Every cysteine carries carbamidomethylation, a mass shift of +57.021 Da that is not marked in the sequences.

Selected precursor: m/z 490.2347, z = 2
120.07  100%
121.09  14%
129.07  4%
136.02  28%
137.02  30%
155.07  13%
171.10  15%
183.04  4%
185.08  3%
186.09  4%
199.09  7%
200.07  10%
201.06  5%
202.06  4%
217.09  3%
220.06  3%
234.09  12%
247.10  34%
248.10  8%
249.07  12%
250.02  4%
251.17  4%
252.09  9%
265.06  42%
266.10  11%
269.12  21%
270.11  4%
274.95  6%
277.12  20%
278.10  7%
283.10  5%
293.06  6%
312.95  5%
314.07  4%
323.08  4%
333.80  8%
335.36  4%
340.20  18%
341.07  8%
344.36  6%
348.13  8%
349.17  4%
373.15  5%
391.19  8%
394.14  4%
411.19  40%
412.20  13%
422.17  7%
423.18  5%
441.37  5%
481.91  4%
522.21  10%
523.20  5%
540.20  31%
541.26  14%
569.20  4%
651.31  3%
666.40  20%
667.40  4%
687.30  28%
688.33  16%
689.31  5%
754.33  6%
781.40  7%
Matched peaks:
155.07	y1 +K[Label:13C(6)15N(2)]
269.12	y2 +N
340.20	y3 +A
411.19	y4 +A
540.20	y5 +E
687.30	y6 +F
293.06	b2 +EY
569.20	b4 +FE
137.02	y1-H2O
251.17	y2-H2O
252.09	y2-NH3
394.14	y4-NH3
522.21	y5-H2O
422.17	b3-H2O
265.06	a2
120.07	F immonium
136.02	Y immonium
541.26	y5 M+1
688.33	y6 M+1
Putative IDs: {"EYFEAANK[Label:13C(6)15N(2)]": 0.99}
Elemental formula: C38[13C]6H62N8[15N]2O15; Calculated mass: 978.4538 Da; Precursor error: +1.1 ppm; Share of listed intensity explained: 56%; Cleavages seen: 6 of 7; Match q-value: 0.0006; From protein: Peroxiredoxin TSA1 (TSA1, P34760); Position in protein: 189-196

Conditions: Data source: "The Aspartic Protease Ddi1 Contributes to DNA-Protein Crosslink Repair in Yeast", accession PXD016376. Organism(s): Saccharomyces cerevisiae. Sample conditions: material: chromatin fraction. Proteins were digested with trypsin. The spectra come from Orbitrap Fusion, and fragmentation was by HCD. Fragment m/z values are accurate only to about 0.5.